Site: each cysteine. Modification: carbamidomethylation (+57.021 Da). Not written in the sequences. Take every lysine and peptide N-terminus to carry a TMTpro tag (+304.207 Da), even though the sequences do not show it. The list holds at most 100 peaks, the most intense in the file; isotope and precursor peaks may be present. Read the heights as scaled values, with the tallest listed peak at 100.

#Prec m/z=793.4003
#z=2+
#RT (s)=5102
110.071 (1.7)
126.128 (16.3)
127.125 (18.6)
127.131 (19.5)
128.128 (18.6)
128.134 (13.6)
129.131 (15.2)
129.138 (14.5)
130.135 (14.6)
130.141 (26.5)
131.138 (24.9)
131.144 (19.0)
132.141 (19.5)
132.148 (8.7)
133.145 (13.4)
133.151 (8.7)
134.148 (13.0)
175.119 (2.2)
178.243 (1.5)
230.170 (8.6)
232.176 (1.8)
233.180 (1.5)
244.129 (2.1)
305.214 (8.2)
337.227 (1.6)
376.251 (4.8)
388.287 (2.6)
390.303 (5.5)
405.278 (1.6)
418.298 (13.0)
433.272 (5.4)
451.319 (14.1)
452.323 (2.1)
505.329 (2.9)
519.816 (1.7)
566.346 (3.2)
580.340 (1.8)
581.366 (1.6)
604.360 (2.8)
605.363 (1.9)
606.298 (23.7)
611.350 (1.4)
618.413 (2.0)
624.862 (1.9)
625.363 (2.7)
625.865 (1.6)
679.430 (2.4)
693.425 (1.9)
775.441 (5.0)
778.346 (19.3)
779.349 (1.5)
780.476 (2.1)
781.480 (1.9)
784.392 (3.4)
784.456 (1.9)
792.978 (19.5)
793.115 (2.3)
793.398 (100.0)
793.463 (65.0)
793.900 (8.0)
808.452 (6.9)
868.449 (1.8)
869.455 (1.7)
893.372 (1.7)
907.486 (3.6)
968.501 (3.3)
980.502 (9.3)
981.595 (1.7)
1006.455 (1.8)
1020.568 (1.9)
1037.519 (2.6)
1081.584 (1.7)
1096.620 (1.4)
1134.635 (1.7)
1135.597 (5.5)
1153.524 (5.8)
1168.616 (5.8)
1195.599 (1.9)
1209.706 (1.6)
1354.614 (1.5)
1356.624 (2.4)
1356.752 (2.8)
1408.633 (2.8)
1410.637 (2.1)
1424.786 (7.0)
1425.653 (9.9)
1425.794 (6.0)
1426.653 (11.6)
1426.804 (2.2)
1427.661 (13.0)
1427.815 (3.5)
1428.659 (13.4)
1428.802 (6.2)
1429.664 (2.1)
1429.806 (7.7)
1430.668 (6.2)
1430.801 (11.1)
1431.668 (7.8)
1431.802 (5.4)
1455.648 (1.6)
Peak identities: y1 at 175.119; y5 at 606.298; y7 at 778.346; y8 at 893.372; y9 at 1006.455; y10 at 1153.524; b1 at 433.272; b2 at 580.340; b3 at 693.425; b4 at 808.452; b6 at 980.502; b7 at 1037.519; a1 at 405.278; p-H2O++ at 784.392; p++ at 793.398; cleaved tag at 305.214; reporter ion at 126.128; reporter ion at 127.125; reporter ion at 127.131; reporter ion at 128.128; reporter ion at 128.134; reporter ion at 129.131; reporter ion at 129.138; reporter ion at 130.135; reporter ion at 130.141; reporter ion at 131.138; reporter ion at 131.144; reporter ion at 132.141; reporter ion at 132.148; reporter ion at 133.145; reporter ion at 133.151; reporter ion at 134.148; y7 isotope at 779.349; p++ isotope at 793.900
Peptide: QFLDGDGWTSR (confident, 99%)
PTMs: only the fixed ones
Calculated monoisotopic mass: 1584.7857 Da
Intensity explained: 58%
Bonds covered: 7 of 10
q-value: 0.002
Taxon: Homo sapiens
Precursor neutral mass: 1584.786 Da
Termini: one end was not made by the enzyme

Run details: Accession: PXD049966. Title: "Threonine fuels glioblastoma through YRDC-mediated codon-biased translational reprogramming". The sample analysed here came from Homo sapiens. Sample details: strain: GSC456; material: glioblastoma stem cells; health: glioblastoma; fraction: 04. The proteins had been digested by trypsin. Instrument = Orbitrap Fusion Lumos; fragmentation = HCD.